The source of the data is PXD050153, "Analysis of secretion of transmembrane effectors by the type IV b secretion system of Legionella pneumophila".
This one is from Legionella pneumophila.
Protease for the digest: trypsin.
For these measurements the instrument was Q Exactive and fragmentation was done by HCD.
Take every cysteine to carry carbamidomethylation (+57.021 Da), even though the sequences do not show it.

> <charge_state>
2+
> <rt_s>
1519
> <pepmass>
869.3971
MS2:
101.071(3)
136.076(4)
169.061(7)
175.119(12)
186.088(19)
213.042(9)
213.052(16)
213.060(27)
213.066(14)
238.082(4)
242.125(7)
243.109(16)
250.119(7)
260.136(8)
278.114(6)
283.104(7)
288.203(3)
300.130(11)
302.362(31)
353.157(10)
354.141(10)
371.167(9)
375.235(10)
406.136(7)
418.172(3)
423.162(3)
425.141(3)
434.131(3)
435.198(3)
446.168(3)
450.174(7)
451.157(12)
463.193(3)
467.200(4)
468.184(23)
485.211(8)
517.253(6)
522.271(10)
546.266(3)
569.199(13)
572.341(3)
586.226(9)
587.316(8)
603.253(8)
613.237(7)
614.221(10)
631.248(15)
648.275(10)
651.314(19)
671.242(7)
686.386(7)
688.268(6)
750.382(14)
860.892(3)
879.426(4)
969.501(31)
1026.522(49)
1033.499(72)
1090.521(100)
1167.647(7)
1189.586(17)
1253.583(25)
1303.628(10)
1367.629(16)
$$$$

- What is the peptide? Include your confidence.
  1. ANGQNYGPGEVEM(ox)SLR (confidence 0.99)

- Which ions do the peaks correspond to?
  101.07 imm(Q), 136.08 imm(Y), 169.06 b2-NH3, 175.12 y1, 186.09 b2, 243.11 b3, 250.12 int NY-CO, 278.11 int NY, 288.20 y2, 300.13 int NGQ, 353.16 b4-H2O, 354.14 b4-NH3, 371.17 b4, 375.24 y3, 463.19 int GQNY, 467.20 b5-H2O, 468.18 b5-NH3, 485.21 b5, 517.25 y9 2+, 522.27 y4, 587.32 y5-CH4SO, 631.25 b6-NH3, 648.28 b6, 651.31 y5, 686.39 y6-CH4SO, 688.27 b7-NH3, 750.38 y6, 860.89 p-NH3 2+, 879.43 y7, 969.50 y9-CH4SO, 1026.52 y10-CH4SO, 1033.50 y9, 1090.52 y10, 1189.59 y11-CH4SO, 1253.58 y11, 1303.63 y12-CH4SO, 1367.63 y12